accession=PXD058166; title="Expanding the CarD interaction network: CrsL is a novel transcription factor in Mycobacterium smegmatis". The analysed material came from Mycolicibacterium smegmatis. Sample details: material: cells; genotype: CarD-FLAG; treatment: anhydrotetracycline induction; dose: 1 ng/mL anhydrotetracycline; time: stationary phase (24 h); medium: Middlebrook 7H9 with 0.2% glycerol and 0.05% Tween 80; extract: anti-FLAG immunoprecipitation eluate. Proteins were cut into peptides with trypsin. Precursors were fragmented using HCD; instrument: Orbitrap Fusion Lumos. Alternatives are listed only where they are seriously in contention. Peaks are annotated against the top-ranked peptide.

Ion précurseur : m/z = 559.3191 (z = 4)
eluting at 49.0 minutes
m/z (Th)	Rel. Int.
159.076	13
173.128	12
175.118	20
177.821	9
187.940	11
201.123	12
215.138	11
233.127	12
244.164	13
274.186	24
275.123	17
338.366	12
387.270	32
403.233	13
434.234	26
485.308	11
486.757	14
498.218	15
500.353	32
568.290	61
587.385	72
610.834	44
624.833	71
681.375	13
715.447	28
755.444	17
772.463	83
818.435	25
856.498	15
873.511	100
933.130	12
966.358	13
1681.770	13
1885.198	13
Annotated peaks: 873.511 [y8], 772.463 [y7], 587.385 [y5], 624.833 [b11^2+], 568.290 [b10^2+], 500.353 [y4], 387.270 [y3], 715.447 [y6], 818.435 [b7], 274.186 [y2], 175.118 [y1], 755.444 [y7-NH3], 486.757 [b9^2+], 159.076 [internal TG], 681.375 [b12^2+], 201.123 [internal SL], 173.128 [internal SL-CO], 485.308 [b4], 215.138 [internal IT]
Top candidate: KEKVDFAGPYLITGQSLLVR
Estimated confidence: 99%
PTMs: none
Matched intensity: 73%
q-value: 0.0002
Protein: Glutamate binding protein (MSMEG_2727, A0QVX3)
Position in protein: 112-131
Precursor neutral mass: 2233.247 Da